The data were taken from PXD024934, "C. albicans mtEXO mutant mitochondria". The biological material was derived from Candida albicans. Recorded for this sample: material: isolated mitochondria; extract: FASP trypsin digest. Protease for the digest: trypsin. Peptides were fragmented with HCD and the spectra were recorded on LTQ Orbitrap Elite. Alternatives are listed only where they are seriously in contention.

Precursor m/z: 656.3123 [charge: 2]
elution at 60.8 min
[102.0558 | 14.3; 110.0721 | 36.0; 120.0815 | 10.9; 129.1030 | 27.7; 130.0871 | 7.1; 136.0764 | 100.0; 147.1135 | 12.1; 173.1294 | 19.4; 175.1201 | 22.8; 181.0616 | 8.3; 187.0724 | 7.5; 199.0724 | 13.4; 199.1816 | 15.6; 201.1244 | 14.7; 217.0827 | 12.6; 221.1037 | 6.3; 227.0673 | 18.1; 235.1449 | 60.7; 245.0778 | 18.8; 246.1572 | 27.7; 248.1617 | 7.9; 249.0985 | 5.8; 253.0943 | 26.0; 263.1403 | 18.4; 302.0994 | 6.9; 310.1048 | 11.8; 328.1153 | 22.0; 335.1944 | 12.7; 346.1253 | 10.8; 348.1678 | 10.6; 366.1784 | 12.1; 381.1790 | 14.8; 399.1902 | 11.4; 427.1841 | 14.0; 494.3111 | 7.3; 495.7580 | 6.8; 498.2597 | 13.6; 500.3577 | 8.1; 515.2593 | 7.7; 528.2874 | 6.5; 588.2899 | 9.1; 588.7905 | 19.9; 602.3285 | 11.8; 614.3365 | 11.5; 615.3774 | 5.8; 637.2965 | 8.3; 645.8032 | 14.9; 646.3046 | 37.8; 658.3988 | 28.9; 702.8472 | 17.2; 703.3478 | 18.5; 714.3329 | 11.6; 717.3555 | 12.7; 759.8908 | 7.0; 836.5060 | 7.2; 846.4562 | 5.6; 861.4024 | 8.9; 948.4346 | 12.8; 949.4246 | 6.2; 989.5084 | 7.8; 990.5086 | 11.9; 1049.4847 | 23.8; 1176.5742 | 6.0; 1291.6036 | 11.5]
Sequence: VYTSFTDYSTK
Posterior probability: 99%
Lower-ranked matches: -
Elemental formula: C60H86N12O21
Theoretical neutral mass: 1310.6030 Da
Precursor error: +5.3 ppm
Intensity explained: 33%
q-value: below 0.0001
Protein's organism: Candida albicans
Interpreted peaks: y1 147.1135 | y2 248.1617 | y3 335.1944 | y4 498.2597 | y6 714.3329 | y7 861.4024 | y8 948.4346 | y9 1049.4847 | b2 263.1403 | y1-H2O 129.1030 | y1-NH3 130.0871 | a2 235.1449 | immonium F 120.0815 | immonium Y 136.0764